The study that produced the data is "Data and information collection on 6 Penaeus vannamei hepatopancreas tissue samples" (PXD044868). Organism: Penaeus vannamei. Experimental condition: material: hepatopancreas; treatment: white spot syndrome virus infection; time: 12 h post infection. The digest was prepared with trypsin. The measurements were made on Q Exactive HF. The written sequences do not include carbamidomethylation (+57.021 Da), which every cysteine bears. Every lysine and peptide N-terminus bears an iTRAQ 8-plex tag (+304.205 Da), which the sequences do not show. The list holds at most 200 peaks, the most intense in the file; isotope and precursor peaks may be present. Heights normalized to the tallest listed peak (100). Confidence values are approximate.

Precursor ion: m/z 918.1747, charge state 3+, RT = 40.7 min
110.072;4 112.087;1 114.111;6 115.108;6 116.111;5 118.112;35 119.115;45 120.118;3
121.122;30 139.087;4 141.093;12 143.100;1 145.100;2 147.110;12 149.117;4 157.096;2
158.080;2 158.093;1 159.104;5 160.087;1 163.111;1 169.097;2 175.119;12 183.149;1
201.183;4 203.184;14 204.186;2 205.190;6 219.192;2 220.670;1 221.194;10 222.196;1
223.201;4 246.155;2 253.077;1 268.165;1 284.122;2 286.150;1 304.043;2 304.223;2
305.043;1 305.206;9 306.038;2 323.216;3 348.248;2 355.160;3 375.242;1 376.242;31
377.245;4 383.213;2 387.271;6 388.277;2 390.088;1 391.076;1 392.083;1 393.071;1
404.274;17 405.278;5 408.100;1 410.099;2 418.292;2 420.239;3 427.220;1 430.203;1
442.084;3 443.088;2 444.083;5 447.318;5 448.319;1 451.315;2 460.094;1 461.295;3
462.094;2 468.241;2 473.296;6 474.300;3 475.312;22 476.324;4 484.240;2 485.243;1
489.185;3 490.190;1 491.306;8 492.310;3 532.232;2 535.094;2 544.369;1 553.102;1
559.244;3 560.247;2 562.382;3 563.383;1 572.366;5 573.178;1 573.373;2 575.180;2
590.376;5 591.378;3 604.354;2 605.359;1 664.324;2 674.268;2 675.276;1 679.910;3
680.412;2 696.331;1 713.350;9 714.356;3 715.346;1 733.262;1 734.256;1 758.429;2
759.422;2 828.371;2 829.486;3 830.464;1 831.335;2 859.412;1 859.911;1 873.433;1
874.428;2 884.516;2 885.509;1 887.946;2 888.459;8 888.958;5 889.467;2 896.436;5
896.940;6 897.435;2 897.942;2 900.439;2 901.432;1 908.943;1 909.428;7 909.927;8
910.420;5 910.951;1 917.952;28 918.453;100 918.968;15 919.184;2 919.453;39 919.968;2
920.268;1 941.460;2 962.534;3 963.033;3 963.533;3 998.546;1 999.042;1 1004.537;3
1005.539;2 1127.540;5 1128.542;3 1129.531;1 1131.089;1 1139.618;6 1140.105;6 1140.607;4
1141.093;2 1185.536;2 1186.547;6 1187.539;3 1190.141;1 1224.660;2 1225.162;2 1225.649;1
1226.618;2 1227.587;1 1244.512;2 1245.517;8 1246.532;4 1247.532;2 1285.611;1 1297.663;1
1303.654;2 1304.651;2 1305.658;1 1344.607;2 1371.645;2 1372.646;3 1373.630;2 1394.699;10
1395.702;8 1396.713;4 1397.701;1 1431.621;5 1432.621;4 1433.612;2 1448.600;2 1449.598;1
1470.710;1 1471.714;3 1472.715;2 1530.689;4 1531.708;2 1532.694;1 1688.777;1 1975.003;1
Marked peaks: 119.115 (tag reporter) | 118.112 (tag reporter) | 376.242 (b1) | 121.122 (tag reporter) | 475.312 (b2) | 175.119 (y1) | 1394.699 (y12) | 713.350 (y6) | 1395.702 (y12 13C) | 114.111 (tag reporter) | 115.108 (tag reporter) | 1139.618 (y18++) | 116.111 (tag reporter) | 572.366 (b3) | 447.318 (a2) | 1127.540 (y9) | 1396.713 (y12 13C2) | 377.245 (b1 13C) | 110.072 (imm. H) | 714.356 (y6 13C) | 120.118 (tag reporter) | 963.033 (y14++ 13C) | 679.910 (b8++) | 962.534 (y14++) | 829.486 (b6) | 1128.542 (y9 13C) | 963.533 (y14++ 13C2) | 355.160 (internal PGEA) | 884.516 (internal PGEAPK) | 573.373 (b3 13C) | 828.371 (y7) | 284.122 (internal PGE) | 758.429 (b5) | 941.460 (y8) | 348.248 (a1) | 680.412 (b8++ 13C) | 383.213 (y3) | 246.155 (y2) | 1226.618 (y10) | 544.369 (a3) | 112.087 (imm. R-NH3) | 158.093 (y1-NH3) | 448.319 (a2 13C) | 1131.089 (y18-NH3++) | 268.165 (internal PAV) | 696.331 (y6-NH3) | 1297.663 (y11)
Ranking:
* AVPGEAPKPAVWIDCGIHAR, 99%
PTMs: only the fixed ones; Calculated mass: 2751.5104 Da; Cleavages seen: 15 of 19; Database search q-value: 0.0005; Measured neutral mass: 2751.502 Da